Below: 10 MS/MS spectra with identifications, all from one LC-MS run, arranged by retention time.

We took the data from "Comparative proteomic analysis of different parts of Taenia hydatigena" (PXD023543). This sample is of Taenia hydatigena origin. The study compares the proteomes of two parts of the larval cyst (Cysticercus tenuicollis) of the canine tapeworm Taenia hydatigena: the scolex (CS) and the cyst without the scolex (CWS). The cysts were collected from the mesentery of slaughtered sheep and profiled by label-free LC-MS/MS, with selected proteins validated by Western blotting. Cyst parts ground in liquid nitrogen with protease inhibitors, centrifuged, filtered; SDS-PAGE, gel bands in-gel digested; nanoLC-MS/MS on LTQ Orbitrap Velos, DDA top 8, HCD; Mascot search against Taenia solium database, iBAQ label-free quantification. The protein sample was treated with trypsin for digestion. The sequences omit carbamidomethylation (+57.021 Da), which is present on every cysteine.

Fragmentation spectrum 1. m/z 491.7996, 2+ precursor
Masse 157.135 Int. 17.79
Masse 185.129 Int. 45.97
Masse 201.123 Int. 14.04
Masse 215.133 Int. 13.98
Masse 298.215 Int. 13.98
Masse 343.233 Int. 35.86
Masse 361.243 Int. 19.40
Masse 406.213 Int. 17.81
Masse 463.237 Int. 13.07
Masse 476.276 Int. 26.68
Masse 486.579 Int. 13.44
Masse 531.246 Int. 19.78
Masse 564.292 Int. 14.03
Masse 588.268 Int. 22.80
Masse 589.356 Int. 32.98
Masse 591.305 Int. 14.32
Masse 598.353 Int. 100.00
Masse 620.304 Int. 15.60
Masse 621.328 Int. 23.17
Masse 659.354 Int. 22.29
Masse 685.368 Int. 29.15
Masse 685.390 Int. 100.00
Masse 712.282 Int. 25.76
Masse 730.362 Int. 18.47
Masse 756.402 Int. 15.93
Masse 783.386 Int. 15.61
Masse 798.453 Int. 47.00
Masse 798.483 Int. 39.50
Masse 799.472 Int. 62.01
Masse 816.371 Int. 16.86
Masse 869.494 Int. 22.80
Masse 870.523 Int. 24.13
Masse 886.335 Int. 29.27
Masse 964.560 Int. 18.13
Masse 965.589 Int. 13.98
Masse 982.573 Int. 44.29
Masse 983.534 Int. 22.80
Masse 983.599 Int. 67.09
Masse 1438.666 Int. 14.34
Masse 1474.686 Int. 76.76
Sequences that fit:
  IALSPSAPVK	99%
Ion assignments:
- y3, 343.233
- y6, 598.353
- y7, 685.390
- y8, 798.483
- y9, 869.494
- b2, 185.129
- b3, 298.215
- a2, 157.135

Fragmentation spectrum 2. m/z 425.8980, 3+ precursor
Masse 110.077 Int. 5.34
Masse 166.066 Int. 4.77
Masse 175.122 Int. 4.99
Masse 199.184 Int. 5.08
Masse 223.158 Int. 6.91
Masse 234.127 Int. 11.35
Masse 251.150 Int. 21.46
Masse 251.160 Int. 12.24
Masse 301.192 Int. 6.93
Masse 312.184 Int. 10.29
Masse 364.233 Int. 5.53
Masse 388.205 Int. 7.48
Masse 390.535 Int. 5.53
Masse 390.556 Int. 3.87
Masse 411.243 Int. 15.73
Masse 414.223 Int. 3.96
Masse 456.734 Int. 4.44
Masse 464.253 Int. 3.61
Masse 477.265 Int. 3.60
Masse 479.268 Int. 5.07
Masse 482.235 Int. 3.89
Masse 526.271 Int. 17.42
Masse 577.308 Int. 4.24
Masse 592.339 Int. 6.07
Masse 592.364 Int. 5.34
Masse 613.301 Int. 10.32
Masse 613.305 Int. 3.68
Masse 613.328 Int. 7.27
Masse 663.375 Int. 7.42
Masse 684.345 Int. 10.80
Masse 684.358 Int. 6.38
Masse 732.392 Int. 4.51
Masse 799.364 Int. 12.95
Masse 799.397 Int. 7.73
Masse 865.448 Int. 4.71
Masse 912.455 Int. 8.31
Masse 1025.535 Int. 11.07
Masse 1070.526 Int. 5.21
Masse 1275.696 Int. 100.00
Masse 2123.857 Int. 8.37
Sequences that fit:
  IHLLDASDVHR	99%
Ion assignments:
- y1, 175.122
- y2, 312.184
- y3, 411.243
- y4, 526.271
- y5, 613.305
- y6, 684.345
- y7, 799.364
- y8, 912.455
- y8 2+, 456.734
- y9, 1025.535
- y10 3+, 388.205
- b2, 251.150
- b3, 364.233
- b5, 592.339
- b6, 663.375
- b8, 865.448
- b7-H2O, 732.392
- a2, 223.158

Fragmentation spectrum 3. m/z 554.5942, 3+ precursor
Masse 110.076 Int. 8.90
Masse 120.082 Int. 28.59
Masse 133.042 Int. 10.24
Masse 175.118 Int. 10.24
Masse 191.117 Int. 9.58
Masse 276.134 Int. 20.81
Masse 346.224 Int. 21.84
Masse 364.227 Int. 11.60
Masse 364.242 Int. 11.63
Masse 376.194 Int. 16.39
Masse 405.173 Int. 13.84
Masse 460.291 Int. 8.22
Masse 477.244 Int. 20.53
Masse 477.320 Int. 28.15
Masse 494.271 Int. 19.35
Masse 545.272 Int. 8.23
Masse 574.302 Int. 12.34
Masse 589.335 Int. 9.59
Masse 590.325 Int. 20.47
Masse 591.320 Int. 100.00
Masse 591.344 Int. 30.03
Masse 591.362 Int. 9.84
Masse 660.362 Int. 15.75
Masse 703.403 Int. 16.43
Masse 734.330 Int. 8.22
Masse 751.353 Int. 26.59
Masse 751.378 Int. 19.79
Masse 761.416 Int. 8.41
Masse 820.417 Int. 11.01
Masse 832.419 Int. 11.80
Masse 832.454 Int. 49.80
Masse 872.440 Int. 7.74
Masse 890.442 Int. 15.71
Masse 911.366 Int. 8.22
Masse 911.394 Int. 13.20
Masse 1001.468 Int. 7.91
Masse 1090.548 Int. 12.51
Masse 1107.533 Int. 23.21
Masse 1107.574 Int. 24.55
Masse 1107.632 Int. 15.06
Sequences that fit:
  HILINCCCPGYVR	99%
Ion assignments:
- y1, 175.118
- y4, 494.271
- y5, 591.320
- y6, 751.353
- y7, 911.394
- b3, 364.227
- b4, 477.320
- b5, 591.362
- b6, 751.378
- b6 2+, 376.194
- y4-NH3, 477.244
- y5-NH3, 574.302
- y6-NH3, 734.330
- b3-H2O, 346.224
- C(cam) immonium, 133.042
Another precursor seems to contribute: FQEILTSNR (2+), giving b2 276.134, b3 405.173, y5 590.325, y6 703.403, y7 832.454

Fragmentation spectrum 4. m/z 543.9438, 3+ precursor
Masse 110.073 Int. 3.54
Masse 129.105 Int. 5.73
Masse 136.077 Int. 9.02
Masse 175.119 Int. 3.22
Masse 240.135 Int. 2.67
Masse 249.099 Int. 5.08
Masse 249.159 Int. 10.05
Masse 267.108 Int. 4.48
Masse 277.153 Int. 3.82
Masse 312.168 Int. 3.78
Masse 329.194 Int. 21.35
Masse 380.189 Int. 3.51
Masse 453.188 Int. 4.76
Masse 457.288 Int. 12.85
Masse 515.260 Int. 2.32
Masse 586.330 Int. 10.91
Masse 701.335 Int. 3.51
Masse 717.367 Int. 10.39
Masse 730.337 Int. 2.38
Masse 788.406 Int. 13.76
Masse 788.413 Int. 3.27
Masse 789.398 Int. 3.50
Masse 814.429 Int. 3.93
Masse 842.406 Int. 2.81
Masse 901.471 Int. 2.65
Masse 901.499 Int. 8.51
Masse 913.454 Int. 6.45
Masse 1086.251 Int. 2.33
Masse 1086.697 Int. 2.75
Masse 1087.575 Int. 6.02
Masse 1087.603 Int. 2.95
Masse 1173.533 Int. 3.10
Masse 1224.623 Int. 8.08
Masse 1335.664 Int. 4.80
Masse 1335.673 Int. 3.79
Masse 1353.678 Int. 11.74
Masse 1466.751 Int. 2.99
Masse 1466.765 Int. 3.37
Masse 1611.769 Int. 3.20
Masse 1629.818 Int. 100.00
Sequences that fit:
  YLEHWLAMEKPGR	99%
Ion assignments:
- y1, 175.119
- y3, 329.194
- y4, 457.288
- y5, 586.330
- y6, 717.367
- y7, 788.406
- y8, 901.499
- y9, 1087.575
- y10, 1224.623
- y11, 1353.678
- y12, 1466.751
- b2, 277.153
- b6, 842.406
- b7, 913.454
- b9, 1173.533
- y3-NH3, 312.168
- y11-H2O, 1335.664
- a2, 249.159
- precursor, 1629.818
- int(EH-H2O), 249.099
- int(EH), 267.108
- int(LEH), 380.189
- int(EHW), 453.188
- H immonium, 110.073
- Y immonium, 136.077

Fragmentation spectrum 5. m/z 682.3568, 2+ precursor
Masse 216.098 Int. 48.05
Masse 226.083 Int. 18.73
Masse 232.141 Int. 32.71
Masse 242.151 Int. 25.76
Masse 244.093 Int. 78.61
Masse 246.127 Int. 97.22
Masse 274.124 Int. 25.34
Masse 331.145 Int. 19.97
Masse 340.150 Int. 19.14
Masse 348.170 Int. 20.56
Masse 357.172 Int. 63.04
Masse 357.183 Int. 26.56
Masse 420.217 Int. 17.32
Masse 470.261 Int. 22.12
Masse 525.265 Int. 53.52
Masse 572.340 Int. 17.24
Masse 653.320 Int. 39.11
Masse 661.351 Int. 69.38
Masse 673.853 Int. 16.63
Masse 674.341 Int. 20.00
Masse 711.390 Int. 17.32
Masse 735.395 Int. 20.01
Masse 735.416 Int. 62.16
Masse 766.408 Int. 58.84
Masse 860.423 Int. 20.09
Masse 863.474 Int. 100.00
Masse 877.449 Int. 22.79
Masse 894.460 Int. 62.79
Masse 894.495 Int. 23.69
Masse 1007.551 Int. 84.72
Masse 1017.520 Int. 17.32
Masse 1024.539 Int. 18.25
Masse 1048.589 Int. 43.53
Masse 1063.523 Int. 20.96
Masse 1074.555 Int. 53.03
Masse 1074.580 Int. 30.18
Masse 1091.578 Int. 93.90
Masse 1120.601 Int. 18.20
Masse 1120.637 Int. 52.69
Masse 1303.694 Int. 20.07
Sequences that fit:
  NELLQLQSQYK	90%
Ion assignments:
- y4, 525.265
- y5, 653.320
- y6, 766.408
- y7, 894.460
- y8, 1007.551
- y9, 1120.637
- b2, 244.093
- b3, 357.172
- b4, 470.261
- b6, 711.390
- y7-NH3, 877.449
- b2-H2O, 226.083
- b3-NH3, 340.150
- a2, 216.098
- precursor-NH3 2+, 673.853
- int(LQ), 242.151

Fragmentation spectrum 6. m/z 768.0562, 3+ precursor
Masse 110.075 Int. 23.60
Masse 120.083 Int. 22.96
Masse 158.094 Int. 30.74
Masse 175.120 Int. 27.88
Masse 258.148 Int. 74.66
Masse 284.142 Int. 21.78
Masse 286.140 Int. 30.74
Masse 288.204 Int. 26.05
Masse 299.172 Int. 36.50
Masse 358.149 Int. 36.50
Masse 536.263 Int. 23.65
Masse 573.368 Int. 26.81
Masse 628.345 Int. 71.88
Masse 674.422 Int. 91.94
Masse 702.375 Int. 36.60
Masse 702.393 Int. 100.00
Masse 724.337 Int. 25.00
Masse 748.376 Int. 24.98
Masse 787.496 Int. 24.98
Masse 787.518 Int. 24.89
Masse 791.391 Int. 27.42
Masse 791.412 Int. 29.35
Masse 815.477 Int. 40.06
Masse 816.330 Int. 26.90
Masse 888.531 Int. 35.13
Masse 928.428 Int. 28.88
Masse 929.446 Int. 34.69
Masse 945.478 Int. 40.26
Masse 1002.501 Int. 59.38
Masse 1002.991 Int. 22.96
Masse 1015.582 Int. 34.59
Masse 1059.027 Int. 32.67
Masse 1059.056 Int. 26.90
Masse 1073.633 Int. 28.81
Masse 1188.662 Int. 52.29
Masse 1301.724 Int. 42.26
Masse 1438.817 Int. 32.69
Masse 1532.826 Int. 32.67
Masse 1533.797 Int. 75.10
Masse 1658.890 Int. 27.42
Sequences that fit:
  NALNCAGYHIDNATLTSVVLR	99%
Ion assignments:
- y1, 175.120
- y2, 288.204
- y5, 573.368
- y6, 674.422
- y7, 787.496
- y10, 1073.633
- y11, 1188.662
- y12, 1301.724
- y13, 1438.817
- y15, 1658.890
- y17 2+, 945.478
- y18 2+, 1002.501
- y19 2+, 1059.056
- b3, 299.172
- a2, 158.094

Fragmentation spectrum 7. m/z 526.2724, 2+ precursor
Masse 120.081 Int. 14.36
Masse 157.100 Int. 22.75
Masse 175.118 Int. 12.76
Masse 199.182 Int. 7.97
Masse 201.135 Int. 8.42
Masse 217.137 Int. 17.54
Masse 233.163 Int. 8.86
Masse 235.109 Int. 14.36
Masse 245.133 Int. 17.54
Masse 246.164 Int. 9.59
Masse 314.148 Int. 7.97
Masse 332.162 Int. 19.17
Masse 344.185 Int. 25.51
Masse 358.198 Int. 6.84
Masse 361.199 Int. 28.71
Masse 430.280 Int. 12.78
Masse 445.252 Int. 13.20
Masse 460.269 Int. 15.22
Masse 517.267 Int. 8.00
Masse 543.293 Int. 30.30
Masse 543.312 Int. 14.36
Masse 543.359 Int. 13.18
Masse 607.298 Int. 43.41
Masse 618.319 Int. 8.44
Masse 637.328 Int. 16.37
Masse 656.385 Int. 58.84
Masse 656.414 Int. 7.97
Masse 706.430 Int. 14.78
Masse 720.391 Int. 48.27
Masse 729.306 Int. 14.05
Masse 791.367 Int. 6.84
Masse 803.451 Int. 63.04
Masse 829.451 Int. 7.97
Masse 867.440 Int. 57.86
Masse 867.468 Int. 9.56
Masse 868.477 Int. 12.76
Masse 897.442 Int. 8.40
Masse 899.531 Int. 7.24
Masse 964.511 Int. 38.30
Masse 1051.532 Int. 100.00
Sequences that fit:
  SPFLM[Oxidation]VWR	99%
Ion assignments:
- y1, 175.118
- y2, 361.199
- y3, 460.269
- y4, 607.298
- y5, 720.391
- y6, 867.468
- y7, 964.511
- b3, 332.162
- b4, 445.252
- b3-H2O, 314.148
- a2, 157.100
- precursor-H2O 2+, 517.267
- F immonium, 120.081

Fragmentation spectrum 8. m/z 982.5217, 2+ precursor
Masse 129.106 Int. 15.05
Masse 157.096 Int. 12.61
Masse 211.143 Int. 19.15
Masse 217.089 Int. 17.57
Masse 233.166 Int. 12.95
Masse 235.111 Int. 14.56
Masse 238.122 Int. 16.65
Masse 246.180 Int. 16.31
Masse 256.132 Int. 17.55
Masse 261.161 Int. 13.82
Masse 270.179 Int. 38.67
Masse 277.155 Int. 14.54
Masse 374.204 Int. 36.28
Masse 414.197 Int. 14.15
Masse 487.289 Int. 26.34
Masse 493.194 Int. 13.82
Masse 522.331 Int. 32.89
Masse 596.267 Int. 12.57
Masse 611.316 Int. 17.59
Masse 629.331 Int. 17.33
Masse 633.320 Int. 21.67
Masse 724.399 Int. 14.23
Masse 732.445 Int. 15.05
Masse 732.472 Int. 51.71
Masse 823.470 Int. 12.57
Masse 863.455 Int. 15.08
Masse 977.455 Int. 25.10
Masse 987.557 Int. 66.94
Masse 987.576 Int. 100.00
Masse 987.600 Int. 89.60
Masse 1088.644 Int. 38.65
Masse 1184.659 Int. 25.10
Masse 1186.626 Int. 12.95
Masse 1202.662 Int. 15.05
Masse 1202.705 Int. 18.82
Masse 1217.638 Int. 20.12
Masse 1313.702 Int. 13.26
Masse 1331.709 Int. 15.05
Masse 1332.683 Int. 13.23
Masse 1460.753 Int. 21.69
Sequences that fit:
  GVIFSEENTPGTPIYIVK	99%
Ion assignments:
- y2, 246.180
- y4, 522.331
- y6, 732.472
- y9, 987.576
- y10, 1088.644
- y11, 1202.662
- y12, 1331.709
- y13, 1460.753
- b2, 157.096
- b3, 270.179
- b6, 633.320
- b9, 977.455
- y11-H2O, 1184.659
- y12-H2O, 1313.702
- int(PI), 211.143
- int(IF), 261.161
- int(IY), 277.155
- int(PIY), 374.204
- int(PIYI), 487.289
- int(FSEE), 493.194

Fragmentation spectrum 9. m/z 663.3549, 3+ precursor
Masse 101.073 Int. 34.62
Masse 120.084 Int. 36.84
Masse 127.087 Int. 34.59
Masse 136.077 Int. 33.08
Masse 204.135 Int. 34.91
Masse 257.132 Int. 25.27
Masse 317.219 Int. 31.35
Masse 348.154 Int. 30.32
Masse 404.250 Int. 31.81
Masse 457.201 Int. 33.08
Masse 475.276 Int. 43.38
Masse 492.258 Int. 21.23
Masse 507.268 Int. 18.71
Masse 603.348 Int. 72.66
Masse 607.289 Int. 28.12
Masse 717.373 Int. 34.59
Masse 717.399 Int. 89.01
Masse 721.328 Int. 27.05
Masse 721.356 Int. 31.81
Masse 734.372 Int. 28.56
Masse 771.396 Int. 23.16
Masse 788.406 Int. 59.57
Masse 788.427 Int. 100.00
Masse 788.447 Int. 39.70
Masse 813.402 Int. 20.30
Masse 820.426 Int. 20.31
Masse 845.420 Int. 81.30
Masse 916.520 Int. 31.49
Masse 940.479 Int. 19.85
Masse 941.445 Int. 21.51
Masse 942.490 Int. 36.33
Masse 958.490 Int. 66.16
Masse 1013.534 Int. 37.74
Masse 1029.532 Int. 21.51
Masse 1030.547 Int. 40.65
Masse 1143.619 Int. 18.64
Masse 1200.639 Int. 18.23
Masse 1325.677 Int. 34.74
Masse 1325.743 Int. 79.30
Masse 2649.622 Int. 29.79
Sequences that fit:
  AGQNEFLQLAKANGAASLGK	90%
Ion assignments:
- y2, 204.135
- y3, 317.219
- y4, 404.250
- y7, 603.348
- y8, 717.399
- y9, 788.427
- y10, 916.520
- b11, 1200.639
- y9-NH3, 771.396
- a2, 101.073
- F immonium, 120.084

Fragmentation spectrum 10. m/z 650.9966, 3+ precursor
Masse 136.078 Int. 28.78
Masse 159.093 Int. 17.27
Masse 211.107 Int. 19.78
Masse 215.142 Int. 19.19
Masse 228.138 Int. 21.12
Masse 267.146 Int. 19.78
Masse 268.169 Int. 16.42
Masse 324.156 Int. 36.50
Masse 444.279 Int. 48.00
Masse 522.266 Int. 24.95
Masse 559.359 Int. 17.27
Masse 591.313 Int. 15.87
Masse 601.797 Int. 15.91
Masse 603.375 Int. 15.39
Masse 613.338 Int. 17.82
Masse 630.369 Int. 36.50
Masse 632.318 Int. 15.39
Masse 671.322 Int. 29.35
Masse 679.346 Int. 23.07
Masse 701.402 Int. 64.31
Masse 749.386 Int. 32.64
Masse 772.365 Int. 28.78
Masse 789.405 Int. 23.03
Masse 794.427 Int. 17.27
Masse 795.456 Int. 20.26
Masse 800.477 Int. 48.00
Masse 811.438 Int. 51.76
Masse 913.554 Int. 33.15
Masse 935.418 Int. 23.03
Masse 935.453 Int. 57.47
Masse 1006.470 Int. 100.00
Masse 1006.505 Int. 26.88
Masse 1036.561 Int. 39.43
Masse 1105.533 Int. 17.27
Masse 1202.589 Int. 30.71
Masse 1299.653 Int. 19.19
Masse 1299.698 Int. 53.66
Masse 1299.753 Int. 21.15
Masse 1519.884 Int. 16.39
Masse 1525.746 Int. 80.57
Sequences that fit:
  VQPTPPEPVAYTWYFR	99%
Ion assignments:
- y4, 671.322
- y5, 772.365
- y6, 935.453
- y7, 1006.470
- y8, 1105.533
- y9, 1202.589
- y9 2+, 601.797
- y12, 1525.746
- b2, 228.138
- b7, 749.386
- b2-NH3, 211.107
- int(PPE), 324.156
- int(PPEPVA), 591.313
- Y immonium, 136.078
- W immonium, 159.093